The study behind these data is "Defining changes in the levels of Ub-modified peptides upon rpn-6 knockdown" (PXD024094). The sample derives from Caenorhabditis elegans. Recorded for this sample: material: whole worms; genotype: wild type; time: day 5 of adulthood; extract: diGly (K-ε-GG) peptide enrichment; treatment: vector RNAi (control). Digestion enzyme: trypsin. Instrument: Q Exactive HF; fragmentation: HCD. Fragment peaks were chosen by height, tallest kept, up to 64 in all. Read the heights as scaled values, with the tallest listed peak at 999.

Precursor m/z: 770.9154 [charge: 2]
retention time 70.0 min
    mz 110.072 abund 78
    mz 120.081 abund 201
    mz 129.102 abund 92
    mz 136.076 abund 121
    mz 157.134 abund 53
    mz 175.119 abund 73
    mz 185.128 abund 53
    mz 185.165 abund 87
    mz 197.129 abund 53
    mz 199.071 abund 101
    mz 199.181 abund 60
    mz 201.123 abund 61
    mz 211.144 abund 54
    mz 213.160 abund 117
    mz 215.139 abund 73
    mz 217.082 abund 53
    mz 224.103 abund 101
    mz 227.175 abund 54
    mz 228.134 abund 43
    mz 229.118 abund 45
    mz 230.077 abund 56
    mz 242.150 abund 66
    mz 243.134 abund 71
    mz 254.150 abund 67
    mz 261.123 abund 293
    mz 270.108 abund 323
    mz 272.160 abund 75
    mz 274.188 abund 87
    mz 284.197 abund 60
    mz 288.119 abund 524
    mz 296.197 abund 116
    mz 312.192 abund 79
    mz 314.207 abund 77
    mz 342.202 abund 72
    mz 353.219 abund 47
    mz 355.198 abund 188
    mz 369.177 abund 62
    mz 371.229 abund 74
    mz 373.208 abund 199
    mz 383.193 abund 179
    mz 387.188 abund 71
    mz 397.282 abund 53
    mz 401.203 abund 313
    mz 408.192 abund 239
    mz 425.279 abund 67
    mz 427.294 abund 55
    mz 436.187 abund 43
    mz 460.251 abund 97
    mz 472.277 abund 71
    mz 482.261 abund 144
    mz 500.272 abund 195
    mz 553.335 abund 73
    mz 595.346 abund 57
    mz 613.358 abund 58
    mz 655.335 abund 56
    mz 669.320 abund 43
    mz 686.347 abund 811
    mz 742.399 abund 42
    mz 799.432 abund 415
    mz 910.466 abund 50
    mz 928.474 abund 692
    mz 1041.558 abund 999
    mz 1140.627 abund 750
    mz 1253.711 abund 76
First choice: ESAIVIELPEGEVR
Match confidence: very strong
Mods: none
Formula: C67H113N17O24
Share of listed intensity explained: 76%
Bond coverage: 10 of 13
Protein: Vitellogenin-2 (vit-2, P05690)
Cleavage: one end was not made by the enzyme
Order not shown by the fragments: E1-S2, P9-E10, G11-E12
Fragment assignments: 157.134 -> int(AI-CO); 175.119 -> y1; 185.128 -> int(AI); 185.165 -> int(IV-CO); 199.071 -> b2-H2O; 201.123 -> int(EV-CO); 211.144 -> int(LP); 213.160 -> int(IV); 215.139 -> int(IE-CO); 217.082 -> b2; 229.118 -> int(EV); 243.134 -> int(IE); 254.150 -> int(SAI-H2O); 270.108 -> b3-H2O; 272.160 -> int(SAI); 274.188 -> y2; 284.197 -> int(AIV); 288.119 -> b3; 342.202 -> int(VIE); 371.229 -> int(SAIV); 373.208 -> a4; 383.193 -> b4-H2O; 397.282 -> int(AIVI); 401.203 -> b4; 460.251 -> y4; 472.277 -> a5; 482.261 -> b5-H2O; 500.272 -> b5; 595.346 -> b6-H2O; 613.358 -> b6; 669.320 -> y6-NH3; 686.347 -> y6; 742.399 -> b7; 799.432 -> y7; 910.466 -> y8-H2O; 928.474 -> y8; 1041.558 -> y9; 1140.627 -> y10; 1253.711 -> y11